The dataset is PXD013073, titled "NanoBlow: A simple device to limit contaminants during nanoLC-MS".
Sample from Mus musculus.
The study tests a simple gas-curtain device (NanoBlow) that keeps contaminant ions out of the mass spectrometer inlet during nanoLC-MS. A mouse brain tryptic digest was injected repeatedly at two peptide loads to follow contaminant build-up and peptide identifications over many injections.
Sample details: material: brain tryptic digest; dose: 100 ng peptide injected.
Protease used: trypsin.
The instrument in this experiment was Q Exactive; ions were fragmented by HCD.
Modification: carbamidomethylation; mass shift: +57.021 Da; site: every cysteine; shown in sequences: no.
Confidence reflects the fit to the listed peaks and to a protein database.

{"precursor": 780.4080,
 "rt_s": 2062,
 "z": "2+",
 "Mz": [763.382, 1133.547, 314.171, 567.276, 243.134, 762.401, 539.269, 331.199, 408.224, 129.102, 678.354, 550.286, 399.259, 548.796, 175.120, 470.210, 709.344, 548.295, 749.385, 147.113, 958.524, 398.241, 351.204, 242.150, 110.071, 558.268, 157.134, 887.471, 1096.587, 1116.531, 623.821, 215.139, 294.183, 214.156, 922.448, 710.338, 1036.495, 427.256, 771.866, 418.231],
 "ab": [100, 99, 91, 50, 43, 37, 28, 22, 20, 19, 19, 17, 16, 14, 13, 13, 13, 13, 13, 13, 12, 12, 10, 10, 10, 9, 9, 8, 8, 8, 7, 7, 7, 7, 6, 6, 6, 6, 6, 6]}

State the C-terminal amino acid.
Arginine, i.e. R.

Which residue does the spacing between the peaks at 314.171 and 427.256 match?
Peak-to-peak difference 113.085; matches leucine or isoleucine (L/I), residue mass 113.084.

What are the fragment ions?
110.071 = immonium H | 175.120 = y1 | 215.139 = a2 | 243.134 = b2 | 314.171 = b3 | 399.259 = a4 | 427.256 = b4 | 550.286 = y4 | 558.268 = y10-H2O²⁺ | 567.276 = y10²⁺ | 623.821 = y11²⁺ | 922.448 = y8 | 1036.495 = y9 | 1133.547 = y10

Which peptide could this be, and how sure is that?
LEAIPNSGLDHTHR (99%)

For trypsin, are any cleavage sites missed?
Zero.

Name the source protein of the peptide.
Choline transporter-like protein 1 (Slc44a1, Q6X893), residues 75 to 88.

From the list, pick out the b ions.
b2, b3 and b4.